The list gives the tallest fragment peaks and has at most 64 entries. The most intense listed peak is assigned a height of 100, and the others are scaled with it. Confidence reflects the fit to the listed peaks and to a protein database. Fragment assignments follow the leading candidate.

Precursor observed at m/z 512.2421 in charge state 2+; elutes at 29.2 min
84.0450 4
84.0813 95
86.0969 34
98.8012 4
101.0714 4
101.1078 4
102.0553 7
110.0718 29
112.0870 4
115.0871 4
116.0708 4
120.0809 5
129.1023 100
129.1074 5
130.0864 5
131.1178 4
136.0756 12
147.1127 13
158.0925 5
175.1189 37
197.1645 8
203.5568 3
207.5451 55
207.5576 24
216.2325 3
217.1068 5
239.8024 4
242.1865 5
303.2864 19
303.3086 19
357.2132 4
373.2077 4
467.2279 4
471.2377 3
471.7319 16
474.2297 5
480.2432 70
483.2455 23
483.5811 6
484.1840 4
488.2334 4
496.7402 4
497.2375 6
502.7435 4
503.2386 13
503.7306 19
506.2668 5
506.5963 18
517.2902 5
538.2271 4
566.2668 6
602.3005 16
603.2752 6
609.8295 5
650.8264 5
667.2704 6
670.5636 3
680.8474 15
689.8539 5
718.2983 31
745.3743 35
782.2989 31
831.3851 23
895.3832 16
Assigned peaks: 84.05: Imm-E-H2O; 84.08: Imm-K-NH3; 86.10: Imm-L/I; 101.11: a1; 102.06: Imm-E; 112.09: Imm-R-NH3; 158.09: y1-NH3; 175.12: y1; 242.19: b2; 357.21: b3; 474.23: y4-CH4SO; 480.24: precursor-CH4SO(2+); 503.24: precursor-H2O(2+); 503.73: precursor-NH3(2+); 538.23: y4; 603.28: y5-CH4SO; 667.27: y5; 718.30: y6-CH4SO; 782.30: y6; 831.39: y7-CH4SO; 895.38: y7
Best candidate: KLDEM[Oxidation]TDR
Assignment confidence: 99%
Mods: oxidation on M5
Bond coverage: 5 of 7
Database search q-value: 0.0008
Source protein: Probable ATP-dependent RNA helicase DDX23 (Ddx23, D3Z0M9)
Protein positions: 360-367
Protein's organism: Mus musculus
Residues whose order the peaks leave open: M5-D7

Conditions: Species sampled: Mus musculus. Sample conditions: strain: TSGFP trophoblast stem cell line; material: trophoblast stem cells; genotype: Tbl1x-3xFlag overexpression; treatment: PD0325901; dose: 3 µM; extract: anti-FLAG co-immunoprecipitation of nuclear extract, on-bead digest; method: Q Exactive HF. Enzymatic digestion was performed using trypsin. Ion dissociation was performed by HCD.